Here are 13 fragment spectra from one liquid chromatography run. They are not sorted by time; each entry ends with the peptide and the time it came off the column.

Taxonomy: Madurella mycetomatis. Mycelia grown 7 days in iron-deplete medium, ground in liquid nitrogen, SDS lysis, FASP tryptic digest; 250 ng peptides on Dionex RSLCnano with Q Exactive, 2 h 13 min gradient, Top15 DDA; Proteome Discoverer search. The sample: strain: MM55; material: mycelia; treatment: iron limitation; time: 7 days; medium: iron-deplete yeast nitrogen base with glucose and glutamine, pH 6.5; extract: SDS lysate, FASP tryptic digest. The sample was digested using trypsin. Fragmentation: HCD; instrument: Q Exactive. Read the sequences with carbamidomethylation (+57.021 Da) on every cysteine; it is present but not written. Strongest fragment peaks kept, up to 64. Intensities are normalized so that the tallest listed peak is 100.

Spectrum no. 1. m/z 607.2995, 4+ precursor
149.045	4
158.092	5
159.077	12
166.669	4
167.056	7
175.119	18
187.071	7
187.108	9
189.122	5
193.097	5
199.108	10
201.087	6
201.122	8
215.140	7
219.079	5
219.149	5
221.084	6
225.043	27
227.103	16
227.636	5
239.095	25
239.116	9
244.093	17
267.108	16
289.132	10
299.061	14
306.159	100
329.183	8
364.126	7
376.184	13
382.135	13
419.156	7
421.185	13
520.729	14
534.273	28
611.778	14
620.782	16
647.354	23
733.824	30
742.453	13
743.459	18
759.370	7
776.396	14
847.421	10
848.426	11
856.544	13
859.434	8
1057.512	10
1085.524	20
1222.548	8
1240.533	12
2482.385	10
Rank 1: HEDPERFELSPELAEIIDMR
P(correct): 99%
Alternatives: nothing close
Ion assignments:
mz,ion
175.12,y1
306.16,y2
421.19,y3
534.27,y4
647.35,y5
776.40,y6
267.11,b2
382.14,b3
520.73,b8++
620.78,b10++
733.82,b12++
158.09,y1-NH3
289.13,y2-NH3
759.37,y6-NH3
364.13,b3-H2O
1222.55,b10-H2O
611.78,b10-H2O++
239.12,a2
199.11,internal PE-CO
201.09,internal AE
201.12,internal LS
227.10,internal PE
Elution time: 73.2 minutes

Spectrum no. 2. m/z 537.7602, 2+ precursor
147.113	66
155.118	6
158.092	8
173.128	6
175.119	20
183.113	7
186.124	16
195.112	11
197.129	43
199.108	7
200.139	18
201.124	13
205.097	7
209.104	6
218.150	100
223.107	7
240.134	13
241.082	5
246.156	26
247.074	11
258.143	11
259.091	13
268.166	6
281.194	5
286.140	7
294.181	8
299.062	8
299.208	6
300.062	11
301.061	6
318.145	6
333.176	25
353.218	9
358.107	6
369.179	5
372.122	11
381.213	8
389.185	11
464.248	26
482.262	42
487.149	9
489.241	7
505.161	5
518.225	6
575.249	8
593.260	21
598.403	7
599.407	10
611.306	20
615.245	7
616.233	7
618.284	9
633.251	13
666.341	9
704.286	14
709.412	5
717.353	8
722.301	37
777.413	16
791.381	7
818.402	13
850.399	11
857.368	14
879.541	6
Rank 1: [Gln->pyro-Glu]-QIKEEMDAK
P(correct): 99%
Alternatives: nothing close
Ion assignments:
mz,ion
147.11,y1
218.15,y2
333.18,y3
593.26,y5
722.30,y6
850.40,y7
353.22,b3
482.26,b4
611.31,b5
857.37,b7
200.14,y2-H2O
201.12,y2-NH3
575.25,y5-H2O
704.29,y6-H2O
464.25,b4-H2O
197.13,a2
240.13,internal KE-H2O
241.08,internal EE-H2O
247.07,internal MD
258.14,internal KE
259.09,internal EE
505.16,internal EEMD
518.23,internal KEEM
Elution time: 22.8 minutes

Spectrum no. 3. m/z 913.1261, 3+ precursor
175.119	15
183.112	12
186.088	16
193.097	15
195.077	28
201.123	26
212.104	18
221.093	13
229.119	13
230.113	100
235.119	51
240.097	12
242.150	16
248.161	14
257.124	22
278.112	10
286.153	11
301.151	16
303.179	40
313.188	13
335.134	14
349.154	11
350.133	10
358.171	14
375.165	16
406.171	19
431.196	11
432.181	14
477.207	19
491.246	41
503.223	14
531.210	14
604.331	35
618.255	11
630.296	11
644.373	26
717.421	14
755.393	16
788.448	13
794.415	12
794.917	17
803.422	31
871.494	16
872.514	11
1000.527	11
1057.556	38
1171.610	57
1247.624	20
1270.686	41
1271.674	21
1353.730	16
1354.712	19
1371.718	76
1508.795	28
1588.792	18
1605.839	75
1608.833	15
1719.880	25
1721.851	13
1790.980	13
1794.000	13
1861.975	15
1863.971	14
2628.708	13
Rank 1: TQAGYNAAVAANPHTVNGENILVEQR
P(correct): 99%
Alternatives: nothing close
Ion assignments:
mz,ion
175.12,y1
303.18,y2
644.37,y5
871.49,y7
1000.53,y8
1057.56,y9
1171.61,y10
1270.69,y11
1371.72,y12
1508.80,y13
1605.84,y14
803.42,y14++
1719.88,y15
1861.98,y17
230.11,b2
301.15,b3
358.17,b4
286.15,y2-NH3
1353.73,y12-H2O
1354.71,y12-NH3
1588.79,y14-NH3
794.42,y14-H2O++
794.92,y14-NH3++
212.10,b2-H2O
503.22,b5-H2O
618.26,b6-NH3
183.11,internal TV-H2O
186.09,internal NA
193.10,internal GY-CO
201.12,internal TV
221.09,internal GY
229.12,internal VE
235.12,internal PH
242.15,internal AAV
257.12,internal QAG
278.11,internal YN
313.19,internal AAVA
335.13,internal GYN
349.15,internal YNA
406.17,internal AGYN
Elution time: 39.2 minutes

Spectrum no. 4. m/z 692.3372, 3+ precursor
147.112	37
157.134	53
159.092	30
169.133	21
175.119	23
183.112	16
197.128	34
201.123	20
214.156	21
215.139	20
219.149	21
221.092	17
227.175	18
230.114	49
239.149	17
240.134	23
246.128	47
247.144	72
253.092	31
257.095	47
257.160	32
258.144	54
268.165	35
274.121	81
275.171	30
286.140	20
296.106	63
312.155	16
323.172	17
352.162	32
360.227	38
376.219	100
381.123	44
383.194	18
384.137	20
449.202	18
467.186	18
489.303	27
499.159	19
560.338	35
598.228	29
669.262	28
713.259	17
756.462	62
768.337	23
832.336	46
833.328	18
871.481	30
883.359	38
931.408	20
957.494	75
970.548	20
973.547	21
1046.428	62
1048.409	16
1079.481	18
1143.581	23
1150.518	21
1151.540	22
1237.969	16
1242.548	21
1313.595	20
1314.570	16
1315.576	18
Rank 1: LCYGLDMDHVDPVAITQK
P(correct): 99%
Alternatives: nothing close
Ion assignments:
mz,ion
147.11,y1
275.17,y2
376.22,y3
489.30,y4
560.34,y5
756.46,y7
871.48,y8
970.55,y9
274.12,b2
257.16,y2-H2O
258.14,y2-NH3
246.13,a2
268.17,internal PVA
286.14,internal GLD
312.16,internal VDP
352.16,internal DHV
381.12,internal CYG
383.19,internal DPVA
449.20,internal YGLD
467.19,internal DHVD
499.16,internal DMDH
Elution time: 57.1 minutes

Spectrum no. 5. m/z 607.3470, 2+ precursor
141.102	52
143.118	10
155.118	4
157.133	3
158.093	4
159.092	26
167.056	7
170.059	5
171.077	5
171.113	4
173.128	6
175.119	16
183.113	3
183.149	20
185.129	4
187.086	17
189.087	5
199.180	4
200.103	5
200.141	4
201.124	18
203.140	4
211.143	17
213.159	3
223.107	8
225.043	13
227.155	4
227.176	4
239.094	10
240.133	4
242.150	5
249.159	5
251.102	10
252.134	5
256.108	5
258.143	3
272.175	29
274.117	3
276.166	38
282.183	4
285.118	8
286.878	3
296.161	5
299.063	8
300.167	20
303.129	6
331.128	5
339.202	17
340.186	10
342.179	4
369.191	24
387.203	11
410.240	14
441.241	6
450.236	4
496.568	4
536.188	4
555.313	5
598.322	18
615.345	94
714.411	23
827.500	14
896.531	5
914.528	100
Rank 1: LWSLVPLETR
P(correct): 90%
Alternatives: nothing close
Ion assignments:
mz,ion
175.12,y1
276.17,y2
615.35,y5
714.41,y6
827.50,y7
914.53,y8
300.17,b2
387.20,b3
158.09,y1-NH3
598.32,y5-NH3
369.19,b3-H2O
272.18,a2
173.13,internal SL-CO
183.11,internal SL-H2O
183.15,internal PL-CO
201.12,internal SL
211.14,internal PL
213.16,internal LV
256.11,internal WS-H2O
274.12,internal WS
340.19,internal PLE
159.09,W immonium
Elution time: 68.8 minutes

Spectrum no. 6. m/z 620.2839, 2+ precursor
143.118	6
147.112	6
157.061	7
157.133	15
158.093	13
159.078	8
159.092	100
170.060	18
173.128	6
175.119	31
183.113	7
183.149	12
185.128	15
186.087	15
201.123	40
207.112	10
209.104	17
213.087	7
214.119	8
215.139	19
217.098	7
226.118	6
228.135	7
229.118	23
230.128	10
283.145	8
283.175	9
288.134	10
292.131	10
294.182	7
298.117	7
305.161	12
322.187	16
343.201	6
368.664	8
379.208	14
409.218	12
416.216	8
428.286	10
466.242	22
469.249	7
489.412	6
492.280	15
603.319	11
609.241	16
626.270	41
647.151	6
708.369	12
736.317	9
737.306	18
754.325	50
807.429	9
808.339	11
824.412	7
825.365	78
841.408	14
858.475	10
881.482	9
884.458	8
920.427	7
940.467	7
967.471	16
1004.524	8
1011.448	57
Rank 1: VEWAQCGSFR
P(correct): 99%
Alternatives: nothing close
Ion assignments:
mz,ion
175.12,y1
322.19,y2
409.22,y3
466.24,y4
626.27,y5
754.33,y6
825.37,y7
1011.45,y8
229.12,b2
158.09,y1-NH3
305.16,y2-NH3
609.24,y5-NH3
736.32,y6-H2O
737.31,y6-NH3
368.66,y6-H2O++
808.34,y7-NH3
201.12,a2
292.13,internal GSF
159.09,W immonium
Elution time: 34.5 minutes

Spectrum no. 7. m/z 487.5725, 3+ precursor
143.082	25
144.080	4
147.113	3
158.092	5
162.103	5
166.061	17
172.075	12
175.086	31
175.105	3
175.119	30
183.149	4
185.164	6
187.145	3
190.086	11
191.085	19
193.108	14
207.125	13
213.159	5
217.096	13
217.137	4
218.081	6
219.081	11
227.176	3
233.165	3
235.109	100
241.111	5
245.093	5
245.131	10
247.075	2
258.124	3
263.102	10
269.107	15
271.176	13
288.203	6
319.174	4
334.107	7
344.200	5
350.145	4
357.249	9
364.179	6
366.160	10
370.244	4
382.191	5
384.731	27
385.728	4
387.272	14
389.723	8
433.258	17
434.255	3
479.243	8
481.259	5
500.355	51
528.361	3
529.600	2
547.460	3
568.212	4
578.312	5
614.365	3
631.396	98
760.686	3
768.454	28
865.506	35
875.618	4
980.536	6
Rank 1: DFSMDPHMIVIR
P(correct): 99%
Alternatives: nothing close
Ion assignments:
mz,ion
175.12,y1
288.20,y2
387.27,y3
500.36,y4
631.40,y5
768.45,y6
384.73,y6++
865.51,y7
433.26,y7++
980.54,y8
263.10,b2
158.09,y1-NH3
271.18,y2-NH3
370.24,y3-NH3
614.37,y5-NH3
245.09,b2-H2O
235.11,a2
185.16,internal IV-CO
191.09,internal SM-CO
213.16,internal IV
217.14,internal MI-CO
219.08,internal SM
241.11,internal HM-CO
245.13,internal MI
247.08,internal MD
269.11,internal HM
334.11,internal SMD
344.20,internal MIV
350.15,internal DPH
366.16,internal PHM
382.19,internal HMI
479.24,internal PHMI
481.26,internal HMIV
578.31,internal PHMIV
Elution time: 59.2 minutes

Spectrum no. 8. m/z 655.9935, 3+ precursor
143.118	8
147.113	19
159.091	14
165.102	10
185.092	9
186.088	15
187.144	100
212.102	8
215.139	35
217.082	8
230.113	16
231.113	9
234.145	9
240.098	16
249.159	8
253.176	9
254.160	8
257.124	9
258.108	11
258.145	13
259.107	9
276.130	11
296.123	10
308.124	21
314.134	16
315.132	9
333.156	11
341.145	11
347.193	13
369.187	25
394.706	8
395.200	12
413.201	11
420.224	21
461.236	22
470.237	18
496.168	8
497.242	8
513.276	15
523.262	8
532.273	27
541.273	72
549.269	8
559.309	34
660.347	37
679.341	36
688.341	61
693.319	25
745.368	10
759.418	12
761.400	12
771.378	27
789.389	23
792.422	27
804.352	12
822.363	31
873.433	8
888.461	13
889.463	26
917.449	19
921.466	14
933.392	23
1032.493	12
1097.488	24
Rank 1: RPDTAFTQQELFANAEK
P(correct): 99%
Alternatives: nothing close
Ion assignments:
mz,ion
147.11,y1
347.19,y3
461.24,y4
532.27,y5
679.34,y6
792.42,y7
921.47,y8
254.16,b2
369.19,b3
470.24,b4
541.27,b5
688.34,b6
789.39,b7
395.20,b7++
917.45,b8
523.26,b9++
258.15,y2-H2O
1032.49,y9-NH3
771.38,b7-H2O
513.28,a5
660.35,a6
257.12,internal ANA
296.12,internal PDT-H2O
314.13,internal PDT
315.13,internal NAE
333.16,internal FAN
Elution time: 40.0 minutes

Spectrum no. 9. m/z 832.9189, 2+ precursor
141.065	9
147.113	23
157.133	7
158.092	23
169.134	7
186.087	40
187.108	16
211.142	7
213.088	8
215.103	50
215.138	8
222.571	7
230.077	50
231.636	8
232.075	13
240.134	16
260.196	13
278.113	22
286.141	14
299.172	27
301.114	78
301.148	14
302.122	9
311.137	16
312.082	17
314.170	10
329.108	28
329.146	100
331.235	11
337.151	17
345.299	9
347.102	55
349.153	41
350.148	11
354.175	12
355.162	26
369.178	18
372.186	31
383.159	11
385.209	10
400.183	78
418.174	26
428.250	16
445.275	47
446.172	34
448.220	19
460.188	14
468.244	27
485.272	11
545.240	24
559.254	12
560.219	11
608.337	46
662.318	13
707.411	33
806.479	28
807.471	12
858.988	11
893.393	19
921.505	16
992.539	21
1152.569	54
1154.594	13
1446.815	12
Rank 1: VDNAICADVVYNAIK
P(correct): 99%
Alternatives: nothing close
Ion assignments:
mz,ion
147.11,y1
260.20,y2
331.24,y3
445.28,y4
608.34,y5
707.41,y6
806.48,y7
921.51,y8
992.54,y9
1152.57,y10
215.10,b2
329.15,b3
400.18,b4
428.25,y4-NH3
311.14,b3-H2O
383.16,b4-NH3
187.11,a2
301.15,a3
372.19,a4
286.14,internal ADV
299.17,internal NAI
301.11,internal DNA
314.17,internal DVV
347.10,internal CAD
349.15,internal YNA
385.21,internal ADVV
446.17,internal CADV
448.22,internal VYNA
460.19,internal ICAD
Elution time: 57.7 minutes

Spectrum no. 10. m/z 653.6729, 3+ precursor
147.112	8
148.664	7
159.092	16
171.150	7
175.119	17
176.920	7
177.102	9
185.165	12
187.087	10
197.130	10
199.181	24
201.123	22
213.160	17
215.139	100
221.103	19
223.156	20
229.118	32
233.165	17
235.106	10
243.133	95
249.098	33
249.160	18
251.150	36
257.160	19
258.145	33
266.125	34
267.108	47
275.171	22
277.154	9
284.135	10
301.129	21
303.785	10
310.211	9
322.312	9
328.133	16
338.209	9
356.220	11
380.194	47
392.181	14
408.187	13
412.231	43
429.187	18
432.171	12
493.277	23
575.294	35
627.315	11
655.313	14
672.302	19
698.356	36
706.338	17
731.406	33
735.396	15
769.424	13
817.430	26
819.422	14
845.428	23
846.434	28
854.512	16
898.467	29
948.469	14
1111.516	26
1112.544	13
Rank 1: LELIEHLYEIMYHQK
P(correct): 99%
Alternatives: nothing close
Ion assignments:
mz,ion
147.11,y1
275.17,y2
412.23,y3
575.29,y4
706.34,y5
819.42,y6
948.47,y7
1111.52,y8
243.13,b2
356.22,b3
735.40,b6
257.16,y2-H2O
258.15,y2-NH3
338.21,b3-H2O
215.14,a2
380.19,internal IEH
429.19,internal YHQ
432.17,internal MYH
493.28,internal LIEH
Elution time: 72.2 minutes

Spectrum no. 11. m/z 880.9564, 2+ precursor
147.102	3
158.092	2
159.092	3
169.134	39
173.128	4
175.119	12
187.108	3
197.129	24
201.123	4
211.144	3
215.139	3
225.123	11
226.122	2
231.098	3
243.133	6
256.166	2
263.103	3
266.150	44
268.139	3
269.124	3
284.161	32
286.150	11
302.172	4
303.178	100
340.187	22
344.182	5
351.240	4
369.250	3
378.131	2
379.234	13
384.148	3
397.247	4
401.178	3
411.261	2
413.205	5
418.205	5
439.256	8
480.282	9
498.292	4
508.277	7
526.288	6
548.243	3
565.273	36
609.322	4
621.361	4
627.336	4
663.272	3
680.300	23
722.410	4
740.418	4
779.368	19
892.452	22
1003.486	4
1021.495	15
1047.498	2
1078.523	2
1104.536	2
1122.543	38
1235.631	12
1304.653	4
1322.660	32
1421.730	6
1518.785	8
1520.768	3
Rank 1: [Acetyl]-SLPVSLTELVDFDQR
P(correct): 99%
Alternatives: nothing close
Ion assignments:
mz,ion
175.12,y1
303.18,y2
418.21,y3
565.27,y4
680.30,y5
779.37,y6
892.45,y7
1021.50,y8
1122.54,y9
1235.63,y10
1322.66,y11
1421.73,y12
1518.79,y13
243.13,b2
340.19,b3
439.26,b4
526.29,b5
740.42,b7
158.09,y1-NH3
286.15,y2-NH3
401.18,y3-NH3
548.24,y4-NH3
663.27,y5-NH3
1003.49,y8-H2O
1104.54,y9-H2O
1304.65,y11-H2O
225.12,b2-H2O
508.28,b5-H2O
621.36,b6-H2O
722.41,b7-H2O
215.14,a2
411.26,a4
498.29,a5
169.13,internal PV-CO
173.13,internal SL-CO
187.11,internal VS
197.13,internal PV
201.12,internal SL
211.14,internal LP
231.10,internal TE
263.10,internal DF
266.15,internal PVS-H2O
284.16,internal PVS
302.17,internal SLT
344.18,internal LTE
378.13,internal DFD
397.25,internal LPVS
627.34,internal PVSLTE
Elution time: 110.7 minutes

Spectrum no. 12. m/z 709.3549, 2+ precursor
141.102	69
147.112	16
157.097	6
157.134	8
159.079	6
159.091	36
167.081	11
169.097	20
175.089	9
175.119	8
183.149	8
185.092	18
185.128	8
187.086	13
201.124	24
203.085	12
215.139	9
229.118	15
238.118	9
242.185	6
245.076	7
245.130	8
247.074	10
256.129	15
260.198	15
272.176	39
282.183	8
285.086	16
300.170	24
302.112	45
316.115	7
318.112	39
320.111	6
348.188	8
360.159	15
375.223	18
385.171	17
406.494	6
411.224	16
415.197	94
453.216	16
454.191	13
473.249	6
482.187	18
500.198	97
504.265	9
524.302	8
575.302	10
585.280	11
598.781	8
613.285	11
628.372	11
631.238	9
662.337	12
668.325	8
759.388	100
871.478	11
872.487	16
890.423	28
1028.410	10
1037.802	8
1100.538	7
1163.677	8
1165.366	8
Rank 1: IWDLMPSAEDIK
P(correct): 99%
Alternatives: nothing close
Ion assignments:
mz,ion
147.11,y1
260.20,y2
375.22,y3
504.27,y4
575.30,y5
662.34,y6
759.39,y7
890.42,y8
300.17,b2
415.20,b3
242.19,y2-H2O
272.18,a2
238.12,internal PSA-H2O
256.13,internal PSA
316.12,internal AED
360.16,internal DLM
385.17,internal PSAE
500.20,internal PSAED
613.29,internal PSAEDI
159.09,W immonium
Elution time: 66.4 minutes

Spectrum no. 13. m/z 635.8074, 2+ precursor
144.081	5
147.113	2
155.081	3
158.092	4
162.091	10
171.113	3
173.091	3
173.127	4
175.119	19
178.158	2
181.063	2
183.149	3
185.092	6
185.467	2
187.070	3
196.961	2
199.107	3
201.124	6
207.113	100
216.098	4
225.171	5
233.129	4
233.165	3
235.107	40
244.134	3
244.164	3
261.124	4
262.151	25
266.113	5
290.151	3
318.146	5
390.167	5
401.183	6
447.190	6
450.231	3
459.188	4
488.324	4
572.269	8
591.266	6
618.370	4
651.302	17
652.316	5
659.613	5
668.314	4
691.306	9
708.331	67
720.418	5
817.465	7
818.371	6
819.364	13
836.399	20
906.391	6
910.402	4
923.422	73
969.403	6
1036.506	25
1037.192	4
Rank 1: SFISQGPYESR
P(correct): 99%
Alternatives: nothing close
Ion assignments:
mz,ion
175.12,y1
262.15,y2
708.33,y6
923.42,y8
1036.51,y9
235.11,b2
158.09,y1-NH3
691.31,y6-NH3
818.37,y7-H2O
819.36,y7-NH3
906.39,y8-NH3
207.11,a2
155.08,internal GP
173.13,internal IS-CO
201.12,internal IS
216.10,internal SQ
233.13,internal PY-CO
261.12,internal PY
318.15,internal GPY
390.17,internal PYE
447.19,internal GPYE
Elution time: 31.4 minutes